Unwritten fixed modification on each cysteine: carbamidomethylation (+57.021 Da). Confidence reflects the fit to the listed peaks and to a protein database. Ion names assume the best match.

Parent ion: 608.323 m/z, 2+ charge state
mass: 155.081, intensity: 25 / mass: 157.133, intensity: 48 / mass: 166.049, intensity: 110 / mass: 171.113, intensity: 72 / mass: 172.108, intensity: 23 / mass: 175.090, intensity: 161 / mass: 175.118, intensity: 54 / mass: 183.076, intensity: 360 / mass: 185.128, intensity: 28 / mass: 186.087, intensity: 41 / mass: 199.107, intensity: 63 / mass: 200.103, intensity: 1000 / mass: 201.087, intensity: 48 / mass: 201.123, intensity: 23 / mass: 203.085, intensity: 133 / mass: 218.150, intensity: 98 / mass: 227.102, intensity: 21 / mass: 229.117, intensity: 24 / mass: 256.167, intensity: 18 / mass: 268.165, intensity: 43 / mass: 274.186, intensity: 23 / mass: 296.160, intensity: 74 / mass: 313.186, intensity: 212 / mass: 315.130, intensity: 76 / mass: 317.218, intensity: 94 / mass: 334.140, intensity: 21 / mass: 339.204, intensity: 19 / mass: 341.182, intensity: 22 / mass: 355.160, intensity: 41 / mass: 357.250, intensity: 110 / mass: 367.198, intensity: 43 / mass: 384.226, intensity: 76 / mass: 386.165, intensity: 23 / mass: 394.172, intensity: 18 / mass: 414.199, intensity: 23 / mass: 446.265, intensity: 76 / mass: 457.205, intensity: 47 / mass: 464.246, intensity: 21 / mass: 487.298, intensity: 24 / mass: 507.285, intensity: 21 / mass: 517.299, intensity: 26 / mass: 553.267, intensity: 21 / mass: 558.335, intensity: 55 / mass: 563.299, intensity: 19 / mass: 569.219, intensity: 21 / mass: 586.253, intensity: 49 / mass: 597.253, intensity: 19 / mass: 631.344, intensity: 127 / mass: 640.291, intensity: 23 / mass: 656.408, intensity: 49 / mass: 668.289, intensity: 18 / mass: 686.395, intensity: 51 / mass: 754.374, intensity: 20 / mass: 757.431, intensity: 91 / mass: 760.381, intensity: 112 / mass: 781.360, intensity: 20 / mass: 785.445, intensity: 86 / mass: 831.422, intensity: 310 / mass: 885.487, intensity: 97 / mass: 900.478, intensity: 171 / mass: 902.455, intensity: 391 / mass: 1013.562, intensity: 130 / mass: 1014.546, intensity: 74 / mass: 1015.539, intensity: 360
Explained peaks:
200.103 b(2)
902.455 y(9)
1015.539 y(10)
183.076 b(2)-NH3
831.422 y(8)
313.186 b(3)
631.344 y(6)
760.381 y(7)
218.150 y(2)
317.218 y(3)
384.226 b(4)
446.265 y(4)
315.130 int. AEN
296.160 b(3)-NH3
171.113 int. VA
201.087 int. AE
157.133 int. LA-CO
367.198 b(4)-NH3
186.087 int. NA
185.128 int. LA
517.299 y(5)
229.117 int. EV
414.199 int. NAEV
386.165 int. AAEN
172.108 a(2)
201.123 y(2)-NH3
563.299 y(11)-H2O²⁺
256.167 int. LAA
Proposed sequence: AQLAAENAEVAK picked at isotope +1
How sure: 90%
Calculated mass: 1213.6303 Da; Bonds covered: 9 of 11; Order not fixed by the main ion series: A1-Q2, A11-K12
Further peaks fit a co-eluting peptide: AMLDENGKPIK, charge 2, m/z 608.32; its peaks: b(2) 203.085, y(3) 357.250, y(6) 656.408, y(8) 900.478, y(9) 1013.562

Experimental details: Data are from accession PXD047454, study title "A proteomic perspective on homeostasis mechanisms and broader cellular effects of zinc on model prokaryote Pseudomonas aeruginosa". The sample material stems from Pseudomonas aeruginosa PAO1. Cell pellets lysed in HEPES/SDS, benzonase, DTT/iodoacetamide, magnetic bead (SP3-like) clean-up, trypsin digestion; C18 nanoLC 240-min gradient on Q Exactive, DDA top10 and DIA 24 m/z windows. Experimental condition: material: cells; medium: M9 minimal medium; time: 16 h (mid-log phase). The peptides come from proteins digested with trypsin. The experiment used Q Exactive as its mass spectrometer.